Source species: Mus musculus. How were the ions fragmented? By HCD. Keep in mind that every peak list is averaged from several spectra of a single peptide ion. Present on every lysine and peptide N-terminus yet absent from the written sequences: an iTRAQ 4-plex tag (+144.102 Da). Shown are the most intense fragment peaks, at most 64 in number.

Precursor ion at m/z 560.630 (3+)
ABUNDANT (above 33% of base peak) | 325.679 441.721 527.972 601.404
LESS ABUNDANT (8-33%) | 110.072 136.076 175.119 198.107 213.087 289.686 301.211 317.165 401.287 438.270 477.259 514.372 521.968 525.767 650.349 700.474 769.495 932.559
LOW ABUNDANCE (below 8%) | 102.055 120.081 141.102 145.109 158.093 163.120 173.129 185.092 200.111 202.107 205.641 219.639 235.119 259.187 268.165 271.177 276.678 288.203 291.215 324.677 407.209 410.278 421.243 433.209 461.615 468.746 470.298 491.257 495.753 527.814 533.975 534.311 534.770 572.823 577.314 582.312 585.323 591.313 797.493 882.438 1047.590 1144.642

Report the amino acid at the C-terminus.
Arginine (R).

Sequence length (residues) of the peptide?
Length: 12 residues.

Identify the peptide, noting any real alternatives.
RHPDYS[Phospho]VSLLLR, probability 0.99

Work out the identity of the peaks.
b4^2 = 325.679, parent-98^3 = 527.972, y5 = 601.404, b6-98^2 = 441.721, y1 = 175.119, y8-98 = 932.559, y7-98 = 769.495, y3 = 401.287, y4 = 514.372, b2 = 438.270, y6 = 700.474, b4 = 650.349, immonium Y = 136.076, immonium H = 110.072, b4-17^2 = 317.165, b1 = 301.211, PD internal = 213.087, b5^2 = 407.209, b7-98^2 = 491.257, b6-98 = 882.438, y2 = 288.203, y9-98 = 1047.590, y2-17 = 271.177, b9-98^2 = 591.313, y1-17 = 158.093, b2-17 = 421.243, b8-98^2 = 534.770, intact tag = 145.109, y10-98^2 = 572.823, b3^2 = 268.165, a2 = 410.278, HP internal = 235.119, b2^2 = 219.639, y10-98 = 1144.642, PD-28 internal = 185.092

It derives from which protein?
Albumin (Alb, P07724), residues 361 to 372.